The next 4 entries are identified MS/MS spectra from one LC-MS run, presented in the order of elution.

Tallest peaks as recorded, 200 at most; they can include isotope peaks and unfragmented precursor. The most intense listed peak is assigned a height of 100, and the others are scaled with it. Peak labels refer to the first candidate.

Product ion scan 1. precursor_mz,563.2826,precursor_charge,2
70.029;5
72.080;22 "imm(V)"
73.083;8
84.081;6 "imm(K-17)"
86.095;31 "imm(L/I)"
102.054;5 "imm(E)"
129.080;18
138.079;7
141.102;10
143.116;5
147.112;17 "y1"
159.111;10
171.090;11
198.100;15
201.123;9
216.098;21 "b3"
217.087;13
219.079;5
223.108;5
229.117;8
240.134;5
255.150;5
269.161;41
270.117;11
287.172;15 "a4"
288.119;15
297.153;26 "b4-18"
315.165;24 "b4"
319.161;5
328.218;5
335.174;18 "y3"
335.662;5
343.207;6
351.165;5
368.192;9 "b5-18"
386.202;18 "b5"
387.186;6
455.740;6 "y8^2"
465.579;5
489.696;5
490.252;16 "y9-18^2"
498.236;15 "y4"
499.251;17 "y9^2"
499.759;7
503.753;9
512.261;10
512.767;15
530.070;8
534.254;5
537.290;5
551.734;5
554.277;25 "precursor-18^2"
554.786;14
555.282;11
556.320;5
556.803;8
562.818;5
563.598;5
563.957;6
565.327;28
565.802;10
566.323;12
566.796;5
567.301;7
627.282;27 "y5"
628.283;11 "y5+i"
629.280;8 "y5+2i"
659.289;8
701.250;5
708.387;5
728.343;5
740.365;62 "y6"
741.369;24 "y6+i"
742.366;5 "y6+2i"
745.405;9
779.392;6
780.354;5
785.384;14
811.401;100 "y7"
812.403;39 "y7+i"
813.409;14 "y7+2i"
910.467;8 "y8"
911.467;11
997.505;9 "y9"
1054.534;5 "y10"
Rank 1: AGSVALEYGMK [0.99]

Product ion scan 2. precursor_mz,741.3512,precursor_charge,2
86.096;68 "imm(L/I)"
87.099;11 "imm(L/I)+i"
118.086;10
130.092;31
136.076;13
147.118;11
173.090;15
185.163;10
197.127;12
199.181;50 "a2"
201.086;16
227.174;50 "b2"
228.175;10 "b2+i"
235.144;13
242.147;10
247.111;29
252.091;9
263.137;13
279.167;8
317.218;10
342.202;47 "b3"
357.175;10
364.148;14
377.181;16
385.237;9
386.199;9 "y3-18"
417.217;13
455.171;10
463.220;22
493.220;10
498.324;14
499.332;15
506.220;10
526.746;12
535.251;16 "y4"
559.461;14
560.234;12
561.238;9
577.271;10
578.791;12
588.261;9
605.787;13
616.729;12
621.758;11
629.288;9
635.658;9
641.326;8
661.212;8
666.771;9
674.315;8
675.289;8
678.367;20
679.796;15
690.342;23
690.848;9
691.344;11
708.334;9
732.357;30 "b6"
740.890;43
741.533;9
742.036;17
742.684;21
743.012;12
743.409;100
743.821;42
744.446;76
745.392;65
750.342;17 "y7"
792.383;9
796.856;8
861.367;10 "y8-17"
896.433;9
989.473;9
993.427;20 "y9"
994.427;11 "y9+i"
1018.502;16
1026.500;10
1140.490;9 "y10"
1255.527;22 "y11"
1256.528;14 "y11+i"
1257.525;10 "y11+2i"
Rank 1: LIDFDQAGSMEQK [0.90]
Likely co-fragmented peptide: AEYVNITDDEALK/2 at m/z 740.86, with 201.09 (b2), 364.15 (b3), 463.22 (b4), 690.34 (b6), 1018.50 (y9)

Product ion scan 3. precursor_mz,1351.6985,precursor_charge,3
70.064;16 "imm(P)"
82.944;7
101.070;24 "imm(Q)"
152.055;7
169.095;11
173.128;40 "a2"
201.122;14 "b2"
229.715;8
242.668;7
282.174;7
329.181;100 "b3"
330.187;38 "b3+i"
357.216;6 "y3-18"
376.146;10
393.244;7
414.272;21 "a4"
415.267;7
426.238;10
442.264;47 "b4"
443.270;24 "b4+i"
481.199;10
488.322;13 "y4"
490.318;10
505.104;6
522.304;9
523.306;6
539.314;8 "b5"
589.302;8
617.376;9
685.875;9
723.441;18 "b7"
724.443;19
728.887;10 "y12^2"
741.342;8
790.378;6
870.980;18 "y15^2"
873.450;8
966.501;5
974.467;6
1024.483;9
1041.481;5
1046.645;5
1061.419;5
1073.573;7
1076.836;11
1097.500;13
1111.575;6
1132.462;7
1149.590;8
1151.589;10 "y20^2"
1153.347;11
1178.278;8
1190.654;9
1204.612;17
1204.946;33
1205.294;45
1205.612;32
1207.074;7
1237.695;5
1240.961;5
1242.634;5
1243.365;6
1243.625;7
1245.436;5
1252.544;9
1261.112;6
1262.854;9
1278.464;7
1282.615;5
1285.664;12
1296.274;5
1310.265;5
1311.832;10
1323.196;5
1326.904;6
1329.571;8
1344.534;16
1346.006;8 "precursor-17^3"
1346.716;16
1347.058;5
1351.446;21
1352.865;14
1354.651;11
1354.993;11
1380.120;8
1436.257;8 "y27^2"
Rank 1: SIQIPAINESESAAAVAVGEEVFGQVFNETLVHQLVTR [0.90]

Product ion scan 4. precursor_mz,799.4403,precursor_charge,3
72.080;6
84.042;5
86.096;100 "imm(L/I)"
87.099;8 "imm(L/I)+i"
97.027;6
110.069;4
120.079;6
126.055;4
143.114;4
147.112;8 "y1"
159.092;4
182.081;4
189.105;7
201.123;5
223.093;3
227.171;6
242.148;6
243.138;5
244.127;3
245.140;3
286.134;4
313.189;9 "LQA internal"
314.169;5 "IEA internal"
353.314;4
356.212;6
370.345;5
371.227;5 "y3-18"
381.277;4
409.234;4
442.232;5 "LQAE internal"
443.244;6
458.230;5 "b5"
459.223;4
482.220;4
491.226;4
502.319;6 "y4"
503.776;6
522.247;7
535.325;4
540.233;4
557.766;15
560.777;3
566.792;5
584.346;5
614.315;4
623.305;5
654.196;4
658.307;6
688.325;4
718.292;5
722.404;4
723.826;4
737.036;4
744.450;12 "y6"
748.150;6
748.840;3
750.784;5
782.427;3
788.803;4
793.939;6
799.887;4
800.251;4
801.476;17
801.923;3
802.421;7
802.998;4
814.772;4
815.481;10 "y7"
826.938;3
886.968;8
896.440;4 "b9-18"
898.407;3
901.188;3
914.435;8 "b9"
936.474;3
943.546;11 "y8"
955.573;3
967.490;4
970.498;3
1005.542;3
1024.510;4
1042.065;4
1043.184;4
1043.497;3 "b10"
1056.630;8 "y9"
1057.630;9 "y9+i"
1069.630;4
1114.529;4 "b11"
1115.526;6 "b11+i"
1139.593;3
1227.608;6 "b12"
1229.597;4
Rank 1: TGEGIDDLIEALILQAEILELK [0.99]

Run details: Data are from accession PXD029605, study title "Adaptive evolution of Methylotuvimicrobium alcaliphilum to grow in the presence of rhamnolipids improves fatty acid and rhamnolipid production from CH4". Species: Methylotuvimicrobium alcaliphilum 20Z. Batch cultures in 10 ml Pi medium (3% NaCl) under methane:air at 30°C; cells harvested at 24 and 48 h, stored at −80°C; whole-proteome digestion and LC-MS/MS per published protocol; label-free NSAF quantification. The sample was digested using trypsin. Tandem mass spectra were obtained on 6550 iFunnel Q-TOF LC/MS.